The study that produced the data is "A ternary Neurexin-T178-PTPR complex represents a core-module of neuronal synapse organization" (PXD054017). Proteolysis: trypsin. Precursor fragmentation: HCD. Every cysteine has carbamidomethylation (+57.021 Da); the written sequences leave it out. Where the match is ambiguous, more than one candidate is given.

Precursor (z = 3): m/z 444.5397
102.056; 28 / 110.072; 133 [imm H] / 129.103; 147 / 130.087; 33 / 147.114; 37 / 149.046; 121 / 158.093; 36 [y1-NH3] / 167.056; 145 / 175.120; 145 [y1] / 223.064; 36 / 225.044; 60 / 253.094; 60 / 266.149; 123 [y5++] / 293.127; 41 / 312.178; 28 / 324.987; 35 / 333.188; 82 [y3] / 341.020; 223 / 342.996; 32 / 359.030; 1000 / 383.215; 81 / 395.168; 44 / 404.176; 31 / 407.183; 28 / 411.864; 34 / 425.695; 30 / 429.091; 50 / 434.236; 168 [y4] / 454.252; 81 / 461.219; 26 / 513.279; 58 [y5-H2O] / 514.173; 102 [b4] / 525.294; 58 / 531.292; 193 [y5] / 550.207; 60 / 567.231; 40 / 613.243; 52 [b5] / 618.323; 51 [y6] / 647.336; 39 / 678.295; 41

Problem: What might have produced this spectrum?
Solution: TCHDVTSPTGTR
Confidence in the match: very strong
Close rivals: none

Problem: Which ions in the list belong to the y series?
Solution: y1, y3, y4, y5 and y6.

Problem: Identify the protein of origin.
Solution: Thrombospondin type-1 domain-containing protein 7A (Thsd7a, Q69ZU6, Mus musculus), residues 364 to 375 (shared; other genes: 1).